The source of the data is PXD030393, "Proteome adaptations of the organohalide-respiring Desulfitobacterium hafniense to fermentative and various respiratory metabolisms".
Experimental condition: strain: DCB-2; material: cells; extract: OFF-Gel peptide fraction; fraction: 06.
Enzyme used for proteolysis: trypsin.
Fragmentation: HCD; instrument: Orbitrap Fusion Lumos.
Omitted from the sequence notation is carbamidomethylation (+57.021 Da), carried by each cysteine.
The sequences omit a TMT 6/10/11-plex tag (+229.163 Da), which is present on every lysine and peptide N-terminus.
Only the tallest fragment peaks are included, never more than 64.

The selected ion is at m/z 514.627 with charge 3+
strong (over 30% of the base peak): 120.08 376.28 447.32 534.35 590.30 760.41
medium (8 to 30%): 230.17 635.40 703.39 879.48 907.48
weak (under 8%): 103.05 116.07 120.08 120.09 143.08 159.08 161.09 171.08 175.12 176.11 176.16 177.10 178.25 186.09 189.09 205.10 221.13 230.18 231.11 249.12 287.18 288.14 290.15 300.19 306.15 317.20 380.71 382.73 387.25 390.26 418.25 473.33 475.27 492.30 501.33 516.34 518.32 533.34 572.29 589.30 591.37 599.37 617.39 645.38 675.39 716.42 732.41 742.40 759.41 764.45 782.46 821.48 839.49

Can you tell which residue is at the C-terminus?
The residue is lysine (K).

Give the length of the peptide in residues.
The peptide has 11 residues.

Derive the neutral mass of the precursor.
By the relation M = (m/z − 1.00728) × 3, M is 1540.859 Da.

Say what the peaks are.
Imm-F 120.08
int. TG 159.08
int. TS-CO 161.09
int. TS-H2O 171.08
int. GF-CO 177.10
int. TS 189.09
int. GF 205.10
int. FT-CO 221.13
intact tag 230.17
int. FT-H2O 231.11
int. FT 249.12
int. GFT-H2O 288.14
int. GFT 306.15
b1 317.20
y1 376.28
y5-H2O^2 382.73
a2 390.26
b2 418.25
y2 447.32
b3 475.27
y3-H2O 516.34
y3 534.35
b4-H2O 572.29
b4 590.30
y4-H2O 617.39
y4 635.40
a5 675.39
b5 703.39
a6 732.41
b6-H2O 742.40
b6 760.41
y5-H2O 764.45
y5 782.46
y6-H2O 821.48
y6 839.49
a7 879.48
b7 907.48

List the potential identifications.
STGDLGFTSAK
Reliability: very strong, 99%
Competing matches: none close